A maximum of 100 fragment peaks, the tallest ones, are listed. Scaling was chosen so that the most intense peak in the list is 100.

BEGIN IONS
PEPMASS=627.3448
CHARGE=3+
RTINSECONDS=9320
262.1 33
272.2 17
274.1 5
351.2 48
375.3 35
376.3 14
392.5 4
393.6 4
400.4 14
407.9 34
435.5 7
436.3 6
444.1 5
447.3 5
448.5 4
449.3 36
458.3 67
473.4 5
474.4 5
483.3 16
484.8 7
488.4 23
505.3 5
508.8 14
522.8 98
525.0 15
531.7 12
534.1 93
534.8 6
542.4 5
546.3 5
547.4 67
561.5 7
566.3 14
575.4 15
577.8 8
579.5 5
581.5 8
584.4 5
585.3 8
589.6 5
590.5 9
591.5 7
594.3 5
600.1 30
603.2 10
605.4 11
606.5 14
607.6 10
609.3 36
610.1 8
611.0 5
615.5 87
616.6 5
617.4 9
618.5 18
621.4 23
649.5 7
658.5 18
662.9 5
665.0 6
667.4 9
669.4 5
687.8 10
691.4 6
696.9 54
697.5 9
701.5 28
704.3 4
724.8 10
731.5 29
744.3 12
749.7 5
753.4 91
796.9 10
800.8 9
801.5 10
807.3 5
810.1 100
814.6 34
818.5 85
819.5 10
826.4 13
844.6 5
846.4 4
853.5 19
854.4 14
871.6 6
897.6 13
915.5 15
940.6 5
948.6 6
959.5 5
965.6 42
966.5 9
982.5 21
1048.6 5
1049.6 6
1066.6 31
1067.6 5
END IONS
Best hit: [TMT6plex]-GLM[Oxidation]PGLTFSNELISR
Certainty: 99%
Mods: a TMT 6/10/11-plex tag on the N-terminus and oxidation on M3 | Molecular formula: C80[13C]4H139N20[15N]O25S | Calculated mass: 1879.0076 Da | Explained intensity: 60% | Backbone bonds with an ion: 12 of 14 | Observed mass: 1879.013 Da | Residues the ladder does not order: G1-L2, P4-G5
Peak assignments:
m/z 262.1: y2
m/z 375.3: y3
m/z 400.4: b2
m/z 449.3: b7-18^2+
m/z 458.3: b7^2+
m/z 483.3: y8^2+
m/z 488.4: y4
m/z 522.8: b8-18^2+
m/z 534.1: y9^2+
m/z 547.4: b3
m/z 566.3: b9-18^2+
m/z 575.4: b9^2+
m/z 590.5: y10^2+
m/z 617.4: y5
m/z 621.4: precursor-18^3+
m/z 667.4: y12^2+
m/z 696.9: b11^2+
m/z 701.5: b5
m/z 731.5: y6
m/z 753.4: b12^2+
m/z 810.1: b13^2+
m/z 814.6: b6
m/z 818.5: y7
m/z 819.5: y7 isotope
m/z 853.5: b14^2+
m/z 897.6: b7-18
m/z 915.5: b7
m/z 965.6: y8
m/z 966.5: y8 isotope
m/z 1048.6: y9-18
m/z 1066.6: y9
m/z 1067.6: y9 isotope

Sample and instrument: In terms of species, the sample is from Homo sapiens. Recorded for this sample: run type: fraction series; strain: Jurkat; material: cells; health: T-cell acute lymphoblastic leukemia cell line; time: 4 hours; tmt channels: vehicle (DMSO) x3, ALV1 1 µM, ALV2 1 µM; fraction: 15. The digestion used trypsin. Fragmentation by CID; spectra measured on Orbitrap Fusion Lumos. Fragment m/z values are accurate only to about 0.5.